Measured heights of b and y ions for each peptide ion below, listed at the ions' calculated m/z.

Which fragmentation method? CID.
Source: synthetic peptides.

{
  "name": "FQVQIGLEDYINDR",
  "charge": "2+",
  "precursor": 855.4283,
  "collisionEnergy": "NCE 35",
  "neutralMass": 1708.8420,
  "mz": [1094.511, 1207.595, 924.406, 616.345, 795.363, 1335.654, 1434.722, 276.134, 680.336, 1037.490, 404.189, 786.451, 517.273, 375.203, 503.261, 915.493, 1306.668, 717.865, 673.367, 1030.520, 1193.584, 604.301, 668.331, 1420.711, 1535.738],
  "intensity": [100, 31, 27, 19, 17, 17, 16, 13, 13, 13, 9, 9, 8, 7, 7, 6, 6, 5, 4, 4, 4, 2, 2, 1, 1],
  "annotation": ["y(9)", "y(10)", "y(7)", "b(5)", "y(6)", "y(11)", "y(12)", "b(2)", "y(5)", "y(8)", "y(3)", "b(7)", "y(4)", "b(3)", "b(4)", "b(8)", "b(11)", "y(12)²⁺", "b(6)", "b(9)", "b(10)", "y(10)²⁺", "y(11)²⁺", "b(12)", "b(13)"]
}

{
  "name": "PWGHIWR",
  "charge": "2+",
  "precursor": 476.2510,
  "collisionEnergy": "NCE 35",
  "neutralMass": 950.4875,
  "mz": [668.363, 284.139, 427.725, 854.442, 361.198, 611.341, 591.304, 341.161, 175.119, 777.383, 306.174, 334.685, 389.195],
  "intensity": [100, 29, 23, 17, 16, 12, 10, 8, 7, 7, 5, 4, 1],
  "annotation": ["y(5)", "b(2)", "y(6)²⁺", "y(6)", "y(2)", "y(4)", "b(5)", "b(3)", "y(1)", "b(6)", "y(4)²⁺", "y(5)²⁺", "b(6)²⁺"]
}

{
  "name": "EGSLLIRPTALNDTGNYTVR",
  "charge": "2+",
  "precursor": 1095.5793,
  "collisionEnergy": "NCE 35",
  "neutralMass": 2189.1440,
  "mz": [810.410, 1380.748, 1031.058, 1421.702, 769.457, 1038.594, 1039.480, 925.437, 959.031, 1152.564, 1223.601, 1265.721, 538.298, 709.363, 741.402, 967.557, 1002.547, 1151.678, 1324.649, 1481.796, 613.356, 789.405, 866.509, 902.489, 908.465, 1538.817, 1652.860, 1815.924, 652.341, 845.947, 958.989],
  "intensity": [100, 87, 71, 31, 9, 6, 6, 5, 4, 4, 4, 4, 3, 3, 3, 3, 3, 3, 3, 3, 2, 2, 2, 2, 2, 2, 2, 2, 1, 1, 1],
  "annotation": ["y(7)", "b(13)", "y(19)²⁺", "y(13)", "b(7)", "b(10)", "y(9)", "y(8)", "y(17)²⁺", "y(10)", "y(11)", "b(12)", "y(4)", "y(6)", "b(14)²⁺", "b(9)", "y(18)²⁺", "b(11)", "y(12)", "b(14)", "b(6)", "y(14)²⁺", "b(8)", "y(16)²⁺", "b(17)²⁺", "b(15)", "b(16)", "b(17)", "y(5)", "y(15)²⁺", "b(18)²⁺"]
}

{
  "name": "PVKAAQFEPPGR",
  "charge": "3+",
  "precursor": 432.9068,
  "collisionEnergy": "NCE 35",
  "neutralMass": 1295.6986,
  "mz": [426.246, 213.627, 550.796, 555.289, 329.193, 600.330, 371.716, 702.357, 595.356, 484.764, 871.467, 197.128, 742.425, 232.140, 278.148, 298.182, 325.223, 351.682, 415.711, 467.298, 165.100, 396.261, 533.290],
  "intensity": [100, 34, 31, 23, 18, 16, 15, 12, 11, 10, 9, 5, 5, 4, 4, 4, 4, 4, 4, 3, 2, 2, 1],
  "annotation": ["y(4)", "y(4)²⁺", "y(10)²⁺", "y(5)", "y(3)", "y(11)²⁺", "b(7)²⁺", "y(6)", "b(6)", "b(9)²⁺", "b(8)", "b(2)", "b(7)", "y(2)", "y(5)²⁺", "b(6)²⁺", "b(3)", "y(6)²⁺", "y(7)²⁺", "b(5)", "y(3)²⁺", "b(4)", "b(10)²⁺"]
}

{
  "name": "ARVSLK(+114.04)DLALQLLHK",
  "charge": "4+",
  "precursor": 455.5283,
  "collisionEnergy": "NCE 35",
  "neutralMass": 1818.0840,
  "mz": [525.819, 431.594, 527.330, 510.340, 385.238, 437.258, 468.305, 534.812, 591.354, 646.888, 414.246, 411.763, 442.751, 638.398, 376.245, 397.256, 469.289, 655.383, 499.293, 356.877, 531.323, 498.300, 558.333, 711.925, 284.172, 751.482, 228.146, 251.166, 255.674, 319.703, 327.214, 583.356, 703.430, 822.520, 147.113, 512.647, 768.467, 769.468, 199.132],
  "intensity": [100, 33, 32, 22, 17, 17, 16, 16, 16, 15, 13, 12, 12, 12, 11, 11, 11, 11, 8, 7, 7, 5, 5, 5, 4, 4, 3, 3, 3, 3, 3, 3, 3, 3, 2, 2, 2, 2, 1],
  "annotation": ["y(9)²⁺", "y(10)³⁺", "b(5)", "y(4)", "b(6)²⁺", "b(11)³⁺", "y(8)²⁺", "b(9)²⁺", "b(10)²⁺", "y(10)²⁺", "b(4)", "y(7)²⁺", "b(7)²⁺", "y(5)", "y(6)²⁺", "y(3)", "y(11)³⁺", "b(11)²⁺", "b(8)²⁺", "b(9)³⁺", "y(13)³⁺", "y(12)³⁺", "b(14)³⁺", "b(12)²⁺", "y(2)", "y(6)", "b(2)", "y(6)³⁺", "y(4)²⁺", "y(5)²⁺", "b(3)", "y(14)³⁺", "y(11)²⁺", "y(7)", "y(1)", "b(13)³⁺", "b(13)²⁺", "b(6)", "y(3)²⁺"]
}

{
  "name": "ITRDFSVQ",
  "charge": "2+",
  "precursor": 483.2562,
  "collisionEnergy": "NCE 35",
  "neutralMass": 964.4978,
  "mz": [819.436, 147.076, 720.367, 246.145, 633.336, 410.222, 751.373, 333.177, 371.240, 215.139, 852.421, 426.714, 595.272],
  "intensity": [100, 22, 13, 9, 9, 5, 5, 4, 4, 2, 2, 1, 1],
  "annotation": ["b(7)", "y(1)", "b(6)", "y(2)", "b(5)", "b(7)²⁺", "y(6)", "y(3)", "b(3)", "b(2)", "y(7)", "y(7)²⁺", "y(5)"]
}

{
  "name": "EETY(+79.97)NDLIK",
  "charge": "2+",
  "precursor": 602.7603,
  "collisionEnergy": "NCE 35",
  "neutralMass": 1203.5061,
  "mz": [473.718, 360.140, 845.380, 488.308, 260.197, 538.239, 946.428, 373.281, 717.213, 945.324, 1058.408, 259.092, 244.658, 832.240, 1075.471],
  "intensity": [100, 17, 16, 15, 11, 10, 10, 9, 4, 4, 4, 3, 2, 2, 2],
  "annotation": ["y(7)²⁺", "b(3)", "y(6)", "y(4)", "y(2)", "y(8)²⁺", "y(7)", "y(3)", "b(5)", "b(7)", "b(8)", "b(2)", "y(4)²⁺", "b(6)", "y(8)"]
}

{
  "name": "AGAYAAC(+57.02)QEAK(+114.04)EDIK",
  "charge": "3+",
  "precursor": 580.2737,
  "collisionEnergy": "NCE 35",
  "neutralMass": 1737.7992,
  "mz": [688.827, 770.359, 653.309, 537.775, 805.878, 617.790, 834.388, 740.312, 260.197, 434.203, 363.166, 505.241, 200.103, 504.266, 409.224, 746.404, 817.441, 796.854, 922.372, 375.224, 473.746, 373.706, 665.271, 682.799, 946.484, 993.409, 1074.543, 793.330],
  "intensity": [100, 78, 58, 38, 32, 31, 23, 22, 16, 15, 11, 9, 8, 7, 6, 5, 5, 4, 4, 3, 3, 2, 2, 2, 2, 2, 2, 1],
  "annotation": ["y(11)²⁺", "y(12)²⁺", "y(10)²⁺", "y(8)²⁺", "y(13)²⁺", "y(9)²⁺", "y(14)²⁺", "b(13)²⁺", "y(2)", "b(5)", "b(4)", "b(6)", "b(3)", "y(4)", "y(6)²⁺", "y(5)", "y(6)", "b(14)²⁺", "b(9)", "y(3)", "y(7)²⁺", "y(5)²⁺", "b(7)", "b(12)²⁺", "y(7)", "b(10)", "y(8)", "b(8)"]
}

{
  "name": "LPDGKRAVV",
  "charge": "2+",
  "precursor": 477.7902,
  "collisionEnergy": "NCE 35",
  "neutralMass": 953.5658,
  "mz": [421.248, 419.251, 372.722, 629.409, 744.436, 315.208, 326.171, 841.489, 211.144, 444.293, 572.388],
  "intensity": [100, 24, 16, 16, 14, 12, 5, 4, 3, 3, 1],
  "annotation": ["y(8)²⁺", "b(8)²⁺", "y(7)²⁺", "y(6)", "y(7)", "y(6)²⁺", "b(3)", "y(8)", "b(2)", "y(4)", "y(5)"]
}

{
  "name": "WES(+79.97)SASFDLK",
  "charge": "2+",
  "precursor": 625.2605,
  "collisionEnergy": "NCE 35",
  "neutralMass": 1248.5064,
  "mz": [934.392, 609.324, 260.197, 316.129, 990.324, 522.292, 767.393, 680.361, 483.128, 532.221, 375.224, 1063.434, 875.297, 340.684, 641.197, 1103.408, 467.700, 728.229, 384.200, 570.160],
  "intensity": [100, 80, 56, 44, 44, 43, 39, 38, 25, 25, 21, 11, 10, 5, 5, 5, 3, 3, 2, 2],
  "annotation": ["y(8)", "y(5)", "y(2)", "b(2)", "b(8)", "y(4)", "y(7)", "y(6)", "b(3)", "y(9)²⁺", "y(3)", "y(9)", "b(7)", "y(6)²⁺", "b(5)", "b(9)", "y(8)²⁺", "b(6)", "y(7)²⁺", "b(4)"]
}